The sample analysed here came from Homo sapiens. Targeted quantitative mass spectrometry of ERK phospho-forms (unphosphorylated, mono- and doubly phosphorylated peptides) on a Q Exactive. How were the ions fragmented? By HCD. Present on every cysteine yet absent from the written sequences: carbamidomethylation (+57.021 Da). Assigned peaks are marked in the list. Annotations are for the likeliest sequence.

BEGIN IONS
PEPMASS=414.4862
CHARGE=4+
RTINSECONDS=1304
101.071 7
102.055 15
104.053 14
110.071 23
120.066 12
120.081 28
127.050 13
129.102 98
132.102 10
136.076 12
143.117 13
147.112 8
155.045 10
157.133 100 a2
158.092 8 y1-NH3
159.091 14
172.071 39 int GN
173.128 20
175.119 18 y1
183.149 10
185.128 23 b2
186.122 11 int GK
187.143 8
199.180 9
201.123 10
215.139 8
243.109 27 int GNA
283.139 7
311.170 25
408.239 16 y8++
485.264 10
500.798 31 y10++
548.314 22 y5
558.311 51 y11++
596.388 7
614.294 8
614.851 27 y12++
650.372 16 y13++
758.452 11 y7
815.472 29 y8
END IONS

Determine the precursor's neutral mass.
From (m/z − 1.00728) × 4 we get 1653.916 Da.

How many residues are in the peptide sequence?
The peptide is 17 residues long.

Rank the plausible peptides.
ALGNAIDGKGPIGSKTR
Estimated probability: 99%

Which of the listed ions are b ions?
b2.

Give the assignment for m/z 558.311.
The ion at m/z 558.311 is y11++, corresponding to the last 11 residues (DGKGPIGSKTR), charge 2+.

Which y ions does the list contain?
y1, y5, y7, y8, y10, y11, y12 and y13.